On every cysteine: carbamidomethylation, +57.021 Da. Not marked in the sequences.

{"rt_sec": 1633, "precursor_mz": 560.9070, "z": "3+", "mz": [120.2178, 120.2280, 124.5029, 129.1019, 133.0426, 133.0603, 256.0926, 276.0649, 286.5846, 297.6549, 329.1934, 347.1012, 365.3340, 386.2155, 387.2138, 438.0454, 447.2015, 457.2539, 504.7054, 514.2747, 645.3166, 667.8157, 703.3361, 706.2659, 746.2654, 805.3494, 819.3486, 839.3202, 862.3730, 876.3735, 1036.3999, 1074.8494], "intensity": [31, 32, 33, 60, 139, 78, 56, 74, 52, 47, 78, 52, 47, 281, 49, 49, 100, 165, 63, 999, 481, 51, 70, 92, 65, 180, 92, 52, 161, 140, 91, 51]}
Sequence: DCAKACLGCMGAGPGR [99%]
Molecular formula: C64H109N23O22S4
Calculated monoisotopic mass: 1679.7000 Da
Precursor mass error: -0.5 ppm
Explained intensity: 78%
Bonds covered: 10 of 15
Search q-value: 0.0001
Species: Homo sapiens
Precursor neutral mass: 1679.699 Da
Residues the ladder does not order: D1-C2, K4-C6, P14-R16
Peak assignments:
514.2747,y(6)
645.3166,y(7)
386.2155,y(4)
805.3494,y(8)
457.2539,y(5)
862.3730,y(9)
876.3735,b(8)
133.0426,C(cam) immonium
819.3486,b(7)
706.2659,b(6)
1036.3999,b(9)
329.1934,y(3)
276.0649,b(2)
703.3361,y(14)^2
347.1012,b(3)
667.8157,y(13)^2

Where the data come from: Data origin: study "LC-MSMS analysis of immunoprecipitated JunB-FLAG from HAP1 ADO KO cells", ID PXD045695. The sample comes from Homo sapiens. Experimental condition: strain: HAP1; material: cells; genotype: ADO knockout, transfected with JUNB-FLAG plasmid; health: chronic myelogenous leukemia derived cell line; treatment: non-targeting control siRNA; dose: 25 nM siRNA; medium: IMDM; extract: JUNB-FLAG immunoprecipitation (Flag-Trap), Arg-C digest. Note that the data were acquired on Orbitrap Eclipse with HCD fragmentation.